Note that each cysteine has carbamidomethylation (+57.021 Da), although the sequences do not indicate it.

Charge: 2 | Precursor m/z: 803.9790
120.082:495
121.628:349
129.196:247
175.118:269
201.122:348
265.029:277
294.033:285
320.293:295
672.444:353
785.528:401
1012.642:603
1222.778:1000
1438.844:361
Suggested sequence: APSEPINLLALSLLR
Certainty: 0.90
Not ruled out: nothing close
Theoretical neutral mass: 1605.9454 Da
Precursor mass error: -1.2 ppm
Source protein: Uncharacterized protein (ASPBRDRAFT_46840, A0A1L9UAC7)
Protein positions: 177-191
Neutral mass: 1605.943 Da
Stretches of unproven order: A1-P2, S3-E4, P5-I6, N7-L8, A10-L14
Peaks accounted for:
175.12,y_1
672.44,y_6
785.53,y_7
1012.64,y_9
1222.78,y_11
1438.84,y_13
201.12,int(LS)

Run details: Species of origin: Aspergillus brasiliensis CBS 101740. The sample: strain: CBS 101740; material: conidia; treatment: untreated control; dose: 0 J/cm2. Peptides were produced with trypsin as the protease. MS used: Q Exactive HF.